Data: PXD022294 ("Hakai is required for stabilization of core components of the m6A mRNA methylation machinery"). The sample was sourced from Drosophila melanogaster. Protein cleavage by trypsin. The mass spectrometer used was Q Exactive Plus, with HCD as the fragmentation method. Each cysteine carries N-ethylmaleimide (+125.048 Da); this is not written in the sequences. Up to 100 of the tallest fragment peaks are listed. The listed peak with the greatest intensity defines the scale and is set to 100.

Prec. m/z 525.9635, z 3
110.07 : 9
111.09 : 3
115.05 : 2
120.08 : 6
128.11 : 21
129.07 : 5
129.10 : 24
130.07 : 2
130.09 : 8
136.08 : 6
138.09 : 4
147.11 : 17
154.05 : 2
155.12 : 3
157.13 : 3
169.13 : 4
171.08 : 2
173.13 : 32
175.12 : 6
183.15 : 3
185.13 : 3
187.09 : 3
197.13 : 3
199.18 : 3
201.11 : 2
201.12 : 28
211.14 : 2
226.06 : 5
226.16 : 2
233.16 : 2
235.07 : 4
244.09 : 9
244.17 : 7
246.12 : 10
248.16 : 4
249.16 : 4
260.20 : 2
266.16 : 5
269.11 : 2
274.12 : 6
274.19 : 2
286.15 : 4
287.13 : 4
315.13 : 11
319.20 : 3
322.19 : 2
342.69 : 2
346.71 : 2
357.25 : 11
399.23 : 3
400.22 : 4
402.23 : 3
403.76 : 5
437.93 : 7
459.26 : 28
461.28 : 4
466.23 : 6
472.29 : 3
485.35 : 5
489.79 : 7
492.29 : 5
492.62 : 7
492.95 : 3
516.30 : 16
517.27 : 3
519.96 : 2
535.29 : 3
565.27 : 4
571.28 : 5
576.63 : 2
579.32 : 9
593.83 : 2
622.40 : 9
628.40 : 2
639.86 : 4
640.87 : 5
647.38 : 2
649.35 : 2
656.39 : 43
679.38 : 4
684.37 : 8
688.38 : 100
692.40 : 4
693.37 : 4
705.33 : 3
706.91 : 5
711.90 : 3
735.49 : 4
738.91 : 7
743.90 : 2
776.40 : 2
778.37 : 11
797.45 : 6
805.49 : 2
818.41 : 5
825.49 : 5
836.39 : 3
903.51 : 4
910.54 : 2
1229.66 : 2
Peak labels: 147.11 -> y1 +K, 248.16 -> y2 +T, 319.20 -> y3 +A, 466.23 -> y4 +M[+15.9949], 579.32 -> y5 +I, 692.40 -> y6 +I, 346.71 -> y6²⁺, 805.49 -> y7 +I, 639.86 -> y11²⁺, 688.38 -> y12²⁺ +P, 738.91 -> y13²⁺ +T, 201.12 -> b2 +VT, 129.10 -> y1-H2O, 130.09 -> y1-NH3, 402.23 -> y4-CH4SO, 628.40 -> y6-CH4SO, 459.26 -> y8-NH3²⁺, 656.39 -> y12-CH4SO²⁺, 679.38 -> y12-H2O²⁺, 706.91 -> y13-CH4SO²⁺, 173.13 -> a2, 519.96 -> prec-H2O³⁺, 571.28 -> internal-PSRTE, 684.37 -> internal-PSRTEI
Best match: VTPSRTEIIIM[+15.9949]ATK - almost certain
Molecular formula: C68H122N18O22S
Theoretical neutral mass: 1574.8702 Da
Precursor mass error: -1.0 ppm
Matched intensity: 50%
Bond coverage: 10 of 13
Order taken from the database: S4-E7